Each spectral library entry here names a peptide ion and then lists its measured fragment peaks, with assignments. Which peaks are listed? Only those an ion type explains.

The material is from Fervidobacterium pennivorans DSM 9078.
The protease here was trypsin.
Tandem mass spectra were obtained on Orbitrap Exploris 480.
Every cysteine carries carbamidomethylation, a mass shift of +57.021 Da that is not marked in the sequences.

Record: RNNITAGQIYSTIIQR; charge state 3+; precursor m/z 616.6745
855.443|100 (b(8))
880.488|98 (y(7))
717.424|80 (y(6))
136.076|65 (imm Y)
968.527|32 (b(9))
630.393|28 (y(5))
940.532|26 (a(9))
670.363|26 (b(6))
416.261|24 (y(3))
827.448|21 (a(8))
993.573|21 (y(8))
175.119|20 (y(1))
727.385|20 (b(7))
186.087|16 (internal GQ)
326.679|16 (b(6)-H2O++)
529.345|16 (y(4))
498.278|15 (b(4))
291.161|15 (b(5)-H2O++)
129.066|11 (internal AG)
364.195|11 (b(7)++)
303.176|9 (y(2))
862.477|8 (y(7)-H2O)
581.314|8 (b(5)-H2O)
385.194|7 (b(3))
199.181|7 (internal II-CO)
257.126|7 (internal AGQ)
286.150|7 (y(2)-NH3)
642.369|6 (a(6))
300.167|6 (b(5)++)
173.092|5 (internal TA)
484.765|5 (b(9)++)
227.175|4 (internal II)
Confidence: 99%

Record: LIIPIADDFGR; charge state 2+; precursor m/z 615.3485
890.435|100 (y(8))
227.175|64 (b(2))
199.180|52 (a(2))
680.299|33 (y(6))
183.149|26 (internal IP-CO)
445.722|21 (y(8)++)
793.384|16 (y(7))
379.208|15 (y(3))
211.144|12 (internal IP)
1003.519|12 (y(9))
494.236|10 (y(4))
120.081|9 (imm F)
175.119|6 (y(1))
609.260|6 (y(5))
502.264|3 (y(9)++)
282.182|3 (internal PIA)
397.207|2 (internal PIAD)
512.236|2 (internal PIADD)
340.259|2 (b(3))
Confidence: 99%

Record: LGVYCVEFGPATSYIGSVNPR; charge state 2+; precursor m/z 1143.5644
1318.673|100 (y(13))
1261.654|71 (y(12))
1465.744|63 (y(14))
1594.787|55 (y(15))
629.335|26 (y(6))
992.517|21 (y(9))
1693.867|20 (y(16))
270.181|19 (b(3))
272.172|17 (y(2))
136.075|16 (imm Y)
1093.565|15 (y(10))
386.213|14 (y(3))
324.100|13 (internal YC)
742.422|11 (y(7))
905.482|10 (y(8))
423.171|9 (internal VYC)
593.271|9 (b(5))
260.107|8 (internal CV)
405.250|8 (a(4))
664.348|7 (a(6))
214.118|7 (internal VN)
552.211|7 (internal YCVE)
565.281|6 (a(5))
821.385|6 (b(7))
433.243|6 (b(4))
692.342|5 (b(6))
1576.774|5 (y(15)-H2O)
572.310|5 (y(5))
175.119|4 (y(1))
968.455|4 (b(8))
320.161|4 (internal GVY)
171.113|4 (b(2))
369.192|4 (y(3)-NH3)
120.080|4 (imm F)
1300.676|4 (y(13)-H2O)
Confidence: 99%